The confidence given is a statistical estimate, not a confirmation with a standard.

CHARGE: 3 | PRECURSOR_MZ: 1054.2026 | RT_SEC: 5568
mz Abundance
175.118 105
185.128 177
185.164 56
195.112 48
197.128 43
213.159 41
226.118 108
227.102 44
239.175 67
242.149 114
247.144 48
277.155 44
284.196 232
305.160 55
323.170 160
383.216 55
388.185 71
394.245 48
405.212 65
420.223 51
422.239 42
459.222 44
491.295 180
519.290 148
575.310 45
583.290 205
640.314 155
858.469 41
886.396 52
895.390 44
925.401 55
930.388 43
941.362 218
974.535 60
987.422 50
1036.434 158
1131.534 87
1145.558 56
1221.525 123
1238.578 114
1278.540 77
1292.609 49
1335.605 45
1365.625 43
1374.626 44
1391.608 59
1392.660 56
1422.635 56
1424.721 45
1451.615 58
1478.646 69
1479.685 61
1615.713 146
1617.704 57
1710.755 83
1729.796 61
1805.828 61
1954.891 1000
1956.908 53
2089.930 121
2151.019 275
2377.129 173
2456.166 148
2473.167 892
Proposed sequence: LAVIQYPPQPVPELHSIYQTMDAE[Carbamidomethyl]HAR (unlikely); else LAVIQYPPQPVPELHSIYQTMD[Carbamidomethyl]AEHAR (unlikely); else LAVIQYPPQPVPELHSIYQTMDAEH[Carbamidomethyl]AR (unlikely); else LAVIQYPPQPVPELHSIYQTM[Carbamidomethyl]DAEHAR (unlikely)
The fragments leave the site open.
Neutral mass: 3159.586 Da
Identified fragments for the first candidate:
y1 175.12
b2 185.13
internal VI-28 185.16
internal PP 195.11
internal PV 197.13
internal VI 213.16
internal PQ 226.12
internal PE 227.10
internal IQ 242.15
internal IY 277.16
b3 284.20
internal PPQ 323.17
y3 383.22
internal IQY 405.21
internal PPQP 420.22
internal PQPV 422.24
internal PPQPV 519.29
y5 640.31
y8 987.42
y19-17^2 1131.53
y10 1278.54
y11-17 1374.63
y11 1391.61
y12 1478.65
y13 1615.71
y16 1954.89
y18 2151.02
y21-17 2456.17
y21 2473.17

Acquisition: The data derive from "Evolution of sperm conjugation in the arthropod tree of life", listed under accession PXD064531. Sample conditions: organism: Cuerna striata; material: spermatostyles (pooled from several males); extract: SDS-PAGE gel slice, in-gel tryptic digest; fraction: gel slice 4. Enzymatic digestion was performed using trypsin. Spectra from Orbitrap Fusion Lumos.